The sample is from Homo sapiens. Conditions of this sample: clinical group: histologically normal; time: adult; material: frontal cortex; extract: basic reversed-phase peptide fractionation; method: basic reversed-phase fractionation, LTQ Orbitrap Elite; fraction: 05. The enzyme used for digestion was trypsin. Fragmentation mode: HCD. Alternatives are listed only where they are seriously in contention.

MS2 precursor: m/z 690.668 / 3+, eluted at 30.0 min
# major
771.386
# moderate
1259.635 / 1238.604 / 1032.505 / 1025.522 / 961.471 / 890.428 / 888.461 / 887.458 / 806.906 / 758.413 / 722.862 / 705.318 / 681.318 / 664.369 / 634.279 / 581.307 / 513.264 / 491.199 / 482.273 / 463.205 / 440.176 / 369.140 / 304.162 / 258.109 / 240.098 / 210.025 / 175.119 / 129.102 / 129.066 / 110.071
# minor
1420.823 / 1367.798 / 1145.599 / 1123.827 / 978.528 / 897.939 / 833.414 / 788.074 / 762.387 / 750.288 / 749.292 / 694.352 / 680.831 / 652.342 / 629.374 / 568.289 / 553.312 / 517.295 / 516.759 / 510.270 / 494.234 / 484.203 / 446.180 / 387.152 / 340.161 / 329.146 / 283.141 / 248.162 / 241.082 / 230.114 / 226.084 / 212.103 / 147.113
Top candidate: EQEAAPGGAGGLAAGKASGADER - 0.99
PTMs: none | Calculated monoisotopic mass: 2068.9774 Da | Explained intensity: 59% | Bonds covered: 16 of 22 | Protein match: Microtubule-associated protein 6 (MAP6, Q96JE9) | Position in protein: 214-236 | Order not shown by the fragments: E1-Q2, G8-A9, S18-D21
What each peak is:
- 771.386: y18++
- 240.098: b2-H2O
- 304.162: y2
- 1032.505: y11
- 961.471: y10
- 890.428: y9
- 369.140: b3-H2O
- 175.119: y1
- 806.906: y19++
- 440.176: b4-H2O
- 1259.635: y14
- 722.862: y17++
- 258.109: b2
- 129.066: internal-GA
- 705.318: y7
- 634.279: y6
- 283.141: internal-APGG
- 212.103: internal-PGG
- 241.082: b2-NH3
- 694.352: y16++
- 833.414: y8
- 230.114: a2
- 897.939: y21-H2O++
- 1145.599: y12
- 516.759: y11++
- 387.152: b3
- 340.161: internal-PGGAG
- 329.146: internal-QEA